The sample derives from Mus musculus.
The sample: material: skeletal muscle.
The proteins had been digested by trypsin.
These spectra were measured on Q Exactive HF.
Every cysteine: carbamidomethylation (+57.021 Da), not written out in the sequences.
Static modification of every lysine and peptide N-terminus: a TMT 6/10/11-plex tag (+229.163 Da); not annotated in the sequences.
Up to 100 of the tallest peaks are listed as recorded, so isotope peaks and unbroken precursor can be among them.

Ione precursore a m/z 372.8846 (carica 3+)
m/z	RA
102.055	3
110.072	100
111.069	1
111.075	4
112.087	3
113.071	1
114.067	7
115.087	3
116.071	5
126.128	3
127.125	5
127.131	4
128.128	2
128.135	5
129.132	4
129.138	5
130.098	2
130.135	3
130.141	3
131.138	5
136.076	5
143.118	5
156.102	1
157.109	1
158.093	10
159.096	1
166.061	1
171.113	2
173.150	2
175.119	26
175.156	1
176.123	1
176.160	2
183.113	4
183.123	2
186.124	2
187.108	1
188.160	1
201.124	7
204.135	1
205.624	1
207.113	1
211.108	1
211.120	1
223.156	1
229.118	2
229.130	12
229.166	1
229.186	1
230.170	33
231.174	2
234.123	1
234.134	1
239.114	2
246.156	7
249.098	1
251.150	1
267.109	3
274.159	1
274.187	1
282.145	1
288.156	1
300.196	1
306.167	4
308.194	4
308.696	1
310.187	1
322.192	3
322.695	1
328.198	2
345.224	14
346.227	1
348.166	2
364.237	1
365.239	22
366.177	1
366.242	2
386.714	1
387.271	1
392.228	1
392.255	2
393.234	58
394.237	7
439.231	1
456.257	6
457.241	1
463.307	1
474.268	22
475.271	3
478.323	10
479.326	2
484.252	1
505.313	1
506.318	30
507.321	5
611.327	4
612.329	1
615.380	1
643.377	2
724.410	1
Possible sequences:
- YLHEVAR (0.98)
Calculated mass: 1115.6290 Da; Mass error: +2.6 ppm; Intensity explained: 89%; Bonds covered: 6 of 6; Measured neutral mass: 1115.632 Da; Order taken from the database: none
Peak annotations: imm(E) 102.06 | imm(H) 110.07 | imm(H) iso1 111.08 | imm(R-NH3) 112.09 | reporter ion 126.13 | reporter ion 127.13 | reporter ion 127.13 | reporter ion 128.13 | reporter ion 128.14 | reporter ion 129.13 | reporter ion 129.14 | reporter ion 130.14 | reporter ion 130.14 | reporter ion 131.14 | imm(Y) 136.08 | internal-VA-CO 143.12 | y1-H2O 157.11 | y1-NH3 158.09 | y1-NH3 iso1 159.10 | internal-VA 171.11 | y1 175.12 | y1 iso1 176.12 | internal-EV-CO 201.12 | internal-EV-H2O 211.11 | internal-LH-CO 223.16 | internal-EV 229.12 | y2-NH3 229.13 | cleaved tag 230.17 | cleaved tag iso1 231.17 | internal-HE-CO 239.11 | y2 246.16 | internal-HE-H2O 249.10 | internal-LH 251.15 | internal-HE 267.11 | y5(2+) 306.17 | b3(2+) 322.19 | b3(2+) iso1 322.70 | y3-NH3 328.20 | y3 345.22 | y3 iso1 346.23 | internal-HEV-H2O 348.17 | a1 365.24 | internal-HEV 366.18 | a1 iso1 366.24 | b4(2+) 386.71 | b1 393.23 | b1 iso1 394.24 | y4-H2O 456.26 | y4-NH3 457.24 | y4 474.27 | y4 iso1 475.27 | a2 478.32 | a2 iso1 479.33 | b2 506.32 | b2 iso1 507.32 | y5 611.33 | y5 iso1 612.33 | a3 615.38 | b3 643.38 | y6 724.41